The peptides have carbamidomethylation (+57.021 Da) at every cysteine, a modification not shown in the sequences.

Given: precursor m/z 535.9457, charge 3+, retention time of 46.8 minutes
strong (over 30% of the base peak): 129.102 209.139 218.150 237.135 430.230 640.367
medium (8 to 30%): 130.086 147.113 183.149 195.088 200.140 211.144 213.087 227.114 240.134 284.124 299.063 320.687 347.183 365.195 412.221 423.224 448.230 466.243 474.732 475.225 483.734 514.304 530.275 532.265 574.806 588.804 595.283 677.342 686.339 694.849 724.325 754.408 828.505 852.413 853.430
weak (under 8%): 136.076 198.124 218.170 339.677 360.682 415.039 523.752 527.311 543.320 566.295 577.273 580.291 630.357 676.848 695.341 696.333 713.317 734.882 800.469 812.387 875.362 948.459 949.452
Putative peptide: HVQTEEKNPLPDAK - 99%
PTMs: none
Elemental formula: C69H112N20O24
Error: -0.4 ppm
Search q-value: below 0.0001
Protein match: Thypedin (NEMVEDRAFT_v1g238389, A7RHW3)
Location: 327-340
Organism: Nematostella vectensis
Annotated peaks:
- y1-H2O, 129.102
- y1-NH3, 130.086
- y1, 147.113
- PL-CO internal, 183.149
- y2-H2O, 200.140
- a2, 209.139
- PL internal, 211.144
- PD internal, 213.087
- y2, 218.150
- b2, 237.135
- PDA internal, 284.124
- y6^2, 320.687
- b3-H2O, 347.183
- b3, 365.195
- y4-H2O, 412.221
- PLPD internal, 423.224
- y4, 430.230
- b4-H2O, 448.230
- b4, 466.243
- b8-H2O^2, 474.732
- b8-NH3^2, 475.225
- b8^2, 483.734
- b9-NH3^2, 523.752
- precursor-NH3^3, 530.275
- b9^2, 532.265
- y5, 543.320
- b5-H2O, 577.273
- b10-NH3^2, 580.291
- b10^2, 588.804
- b5, 595.283
- y6, 640.367
- b12^2, 694.849
- a6, 696.333
- b6, 724.325
- y13^2, 734.882
- y7, 754.408
- b7, 852.413
- b8-H2O, 948.459

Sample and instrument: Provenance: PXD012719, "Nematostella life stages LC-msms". Sample source (organism): Nematostella vectensis. Protease: trypsin. How were the spectra acquired? On Q Exactive, using HCD.